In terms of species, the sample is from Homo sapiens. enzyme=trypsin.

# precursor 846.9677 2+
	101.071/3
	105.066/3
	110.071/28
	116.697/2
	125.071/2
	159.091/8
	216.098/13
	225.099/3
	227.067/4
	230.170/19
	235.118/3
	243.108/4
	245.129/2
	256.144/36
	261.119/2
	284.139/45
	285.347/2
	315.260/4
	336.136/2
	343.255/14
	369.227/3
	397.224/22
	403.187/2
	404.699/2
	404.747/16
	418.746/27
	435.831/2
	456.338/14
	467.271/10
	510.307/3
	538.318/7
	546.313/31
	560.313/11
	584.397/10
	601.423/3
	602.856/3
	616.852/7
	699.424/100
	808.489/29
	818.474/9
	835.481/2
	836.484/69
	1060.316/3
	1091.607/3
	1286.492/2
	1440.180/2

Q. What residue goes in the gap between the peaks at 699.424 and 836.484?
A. Difference 137.060, in line with histidine (H) (residue mass 137.059).

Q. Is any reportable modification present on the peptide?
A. Yes: a TMT 6/10/11-plex tag on the N-terminus.

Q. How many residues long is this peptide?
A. Residue count: 12.

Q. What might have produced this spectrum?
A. (tmt)-LLQDHPWLLSQN
Probability: 0.99

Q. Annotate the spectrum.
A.
| m/z | ion |
|---|---|
| 261.12 | y2 |
| 343.26 | b1 |
| 456.34 | b2 |
| 584.40 | b3 |
| 699.42 | b4 |
| 836.48 | b5 |
| 467.27 | b6²⁺ |
| 560.31 | b7²⁺ |
| 616.85 | b8²⁺ |
| 243.11 | y2-H2O |
| 818.47 | b5-H2O |
| 315.26 | a1 |
| 808.49 | a5 |
| 216.10 | int SQ |
| 235.12 | int HP |
| 256.14 | int PW-CO |
| 284.14 | int PW |
| 397.22 | int PWL |
| 510.31 | int PWLL |
| 101.07 | imm(Q) |
| 110.07 | imm(H) |
| 159.09 | imm(W) |
| 230.17 | tag ion |

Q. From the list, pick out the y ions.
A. y2.

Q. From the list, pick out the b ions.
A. b1, b2, b3, b4, b5, b6, b7 and b8.

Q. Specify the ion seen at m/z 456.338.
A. The annotation at m/z 456.338 is b2, which stands for the first 2 residues (LL), charge 1+.